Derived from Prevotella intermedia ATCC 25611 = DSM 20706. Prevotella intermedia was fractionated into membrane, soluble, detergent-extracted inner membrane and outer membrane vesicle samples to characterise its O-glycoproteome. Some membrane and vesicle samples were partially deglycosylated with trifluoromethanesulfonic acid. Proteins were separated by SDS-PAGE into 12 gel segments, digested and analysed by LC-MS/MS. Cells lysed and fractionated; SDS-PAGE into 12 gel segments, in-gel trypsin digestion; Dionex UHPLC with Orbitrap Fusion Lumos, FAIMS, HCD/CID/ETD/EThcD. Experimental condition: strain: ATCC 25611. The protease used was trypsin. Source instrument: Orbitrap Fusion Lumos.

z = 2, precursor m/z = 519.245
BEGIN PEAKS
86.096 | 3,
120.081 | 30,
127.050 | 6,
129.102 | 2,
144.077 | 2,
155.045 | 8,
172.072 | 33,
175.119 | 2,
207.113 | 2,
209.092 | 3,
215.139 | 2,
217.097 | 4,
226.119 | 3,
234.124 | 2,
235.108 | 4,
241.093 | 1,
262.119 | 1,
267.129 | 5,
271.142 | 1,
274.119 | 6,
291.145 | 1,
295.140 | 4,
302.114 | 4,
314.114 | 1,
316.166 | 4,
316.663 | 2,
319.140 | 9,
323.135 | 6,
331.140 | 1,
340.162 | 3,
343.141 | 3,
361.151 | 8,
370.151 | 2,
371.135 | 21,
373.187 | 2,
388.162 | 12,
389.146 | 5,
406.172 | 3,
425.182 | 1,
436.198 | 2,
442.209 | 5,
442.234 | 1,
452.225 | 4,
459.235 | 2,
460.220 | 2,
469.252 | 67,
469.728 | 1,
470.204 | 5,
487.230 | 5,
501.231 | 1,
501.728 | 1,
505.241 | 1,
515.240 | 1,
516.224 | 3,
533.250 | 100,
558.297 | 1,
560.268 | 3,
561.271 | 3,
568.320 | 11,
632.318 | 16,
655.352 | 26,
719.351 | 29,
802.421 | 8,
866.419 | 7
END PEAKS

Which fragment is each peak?
120.081	immonium F
144.077	a2
155.045	b2-NH3
172.072	b2
175.119	y1
207.113	int FS-CO
217.097	int FS-H2O
234.124	int NF-CO
235.108	int FS
262.119	int NF
267.129	y4++
291.145	a3
302.114	b3-NH3
316.663	y5++
319.140	b3
388.162	b4-H2O
389.146	b4-NH3
406.172	b4
436.198	y3
469.252	y4-CH4SO
487.230	b5-H2O
505.241	b5
515.240	y4-H2O
516.224	y4-NH3
533.250	y4
568.320	y5-CH4SO
632.318	y5
655.352	y6-CH4SO
719.351	y6
802.421	y7-CH4SO
866.419	y7

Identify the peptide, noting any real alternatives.
GNFSVPNM[Oxidation]R (prob. 99%)